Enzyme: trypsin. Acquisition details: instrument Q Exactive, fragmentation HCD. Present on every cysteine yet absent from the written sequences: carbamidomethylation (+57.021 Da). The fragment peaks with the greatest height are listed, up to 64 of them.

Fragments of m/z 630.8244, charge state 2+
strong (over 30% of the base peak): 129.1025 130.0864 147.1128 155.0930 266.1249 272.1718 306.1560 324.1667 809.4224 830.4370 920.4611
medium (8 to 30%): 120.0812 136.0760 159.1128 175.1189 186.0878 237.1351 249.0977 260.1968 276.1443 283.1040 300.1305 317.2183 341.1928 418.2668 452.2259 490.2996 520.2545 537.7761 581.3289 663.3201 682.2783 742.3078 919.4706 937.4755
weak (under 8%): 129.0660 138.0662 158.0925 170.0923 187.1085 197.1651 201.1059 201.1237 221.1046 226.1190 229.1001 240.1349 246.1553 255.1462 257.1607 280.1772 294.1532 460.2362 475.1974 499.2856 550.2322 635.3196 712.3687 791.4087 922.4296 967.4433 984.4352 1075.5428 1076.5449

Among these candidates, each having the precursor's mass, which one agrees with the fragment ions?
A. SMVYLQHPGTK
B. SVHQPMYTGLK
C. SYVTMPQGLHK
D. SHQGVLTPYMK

Final answer: B, SVHQPMYTGLK. Matched b and y ions stand at 1 for A, 12 for B, 1 for C and 1 for D.

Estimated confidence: 99%
Fragment annotation:
| m/z | ion |
|---|---|
| 809.4224 | y7+ |
| 266.1249 | int. HQ |
| 324.1667 | b3+ |
| 129.1025 | y1-H2O+ |
| 306.1560 | b3-H2O+ |
| 147.1128 | y1+ |
| 920.4611 | y8-NH3+ |
| 130.0864 | y1-NH3+ |
| 452.2259 | b4+ |
| 159.1128 | a2+ |
| 418.2668 | y4+ |
| 136.0760 | imm. Y |
| 317.2183 | y3+ |
| 581.3289 | y5+ |
| 537.7761 | y9++ |
| 919.4706 | y8-H2O+ |
| 663.3201 | int. PMYTGL |
| 937.4755 | y8+ |
| 260.1968 | y2+ |
| 237.1351 | int. VH |
| 226.1190 | int. QP |
| 201.1059 | int. PM-CO |
| 550.2322 | int. PMYTG |
| 712.3687 | y6+ |
| 229.1001 | int. PM |
| 187.1085 | b2+ |
| 791.4087 | y7-H2O+ |
| 460.2362 | y8-H2O++ |